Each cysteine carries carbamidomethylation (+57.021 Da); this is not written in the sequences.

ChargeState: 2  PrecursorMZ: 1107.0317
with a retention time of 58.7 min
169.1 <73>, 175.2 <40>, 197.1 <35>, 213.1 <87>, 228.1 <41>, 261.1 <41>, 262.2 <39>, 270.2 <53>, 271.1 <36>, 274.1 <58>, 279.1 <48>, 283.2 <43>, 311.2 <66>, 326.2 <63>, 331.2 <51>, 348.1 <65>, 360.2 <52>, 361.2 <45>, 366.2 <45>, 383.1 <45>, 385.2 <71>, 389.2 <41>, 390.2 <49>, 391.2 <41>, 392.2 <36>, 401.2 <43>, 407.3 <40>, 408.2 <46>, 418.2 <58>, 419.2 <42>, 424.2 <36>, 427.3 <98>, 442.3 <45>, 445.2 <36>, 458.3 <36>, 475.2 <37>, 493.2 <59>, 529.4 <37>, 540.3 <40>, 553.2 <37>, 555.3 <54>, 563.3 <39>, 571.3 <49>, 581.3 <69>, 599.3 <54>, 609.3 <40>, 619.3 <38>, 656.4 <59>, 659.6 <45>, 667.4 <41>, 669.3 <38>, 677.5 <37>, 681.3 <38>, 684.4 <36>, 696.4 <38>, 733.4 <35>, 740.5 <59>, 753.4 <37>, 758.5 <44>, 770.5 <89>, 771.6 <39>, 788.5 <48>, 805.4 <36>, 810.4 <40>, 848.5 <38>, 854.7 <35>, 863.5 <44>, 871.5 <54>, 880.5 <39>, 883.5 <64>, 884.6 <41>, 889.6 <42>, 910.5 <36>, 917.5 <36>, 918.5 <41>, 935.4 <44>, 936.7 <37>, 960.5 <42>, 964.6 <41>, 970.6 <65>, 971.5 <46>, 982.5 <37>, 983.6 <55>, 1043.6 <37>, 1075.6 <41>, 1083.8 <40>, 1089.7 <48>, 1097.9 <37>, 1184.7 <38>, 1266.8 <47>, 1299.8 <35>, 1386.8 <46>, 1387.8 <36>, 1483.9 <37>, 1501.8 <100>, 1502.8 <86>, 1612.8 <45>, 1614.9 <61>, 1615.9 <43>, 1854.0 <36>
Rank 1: GSGSFYIDSDTLSLNTQTIGH
Probability: 99%
Molecular formula: C95H145N25O36; Theoretical neutral mass: 2212.0284 Da; Mass error: +9.2 ppm; Explained intensity: 31%; Protein match: Prohibitin (Tb10.70.2920, Q4FKP3); Taxon: Trypanosoma brucei; Order taken from the database: G1-F5, G20-H21
Fragment matches: 213.1 (y2); 326.2 (y3); 427.3 (y4); 555.3 (y5); 656.4 (y6); 770.5 (y7); 883.5 (y8); 970.6 (y9); 1083.8 (y10); 1184.7 (y11); 1299.8 (y12); 1386.8 (y13); 1501.8 (y14); 1614.9 (y15); 889.6 (y16(2+)); 599.3 (b6); 418.2 (b5-H2O); 581.3 (b6-H2O); 1097.9 (parent-H2O(2+)); 771.6 (y7 isotope); 884.6 (y8 isotope); 971.5 (y9 isotope); 1387.8 (y13 isotope); 1502.8 (y14 isotope); 1615.9 (y15 isotope)

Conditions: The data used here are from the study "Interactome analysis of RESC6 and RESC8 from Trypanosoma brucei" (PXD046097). The biological material was derived from Trypanosoma brucei. The sample: strain: procyclic form 29-13; material: mitochondrial extract; extract: streptavidin pulldown of biotinylated proteins; genotype: RESC8-TurboID, RESC14 RNAi. Peptides were produced with trypsin as the protease. Run on Orbitrap Fusion Lumos, fragmented with HCD. MS2 resolution: low (0.5 m/z tolerance).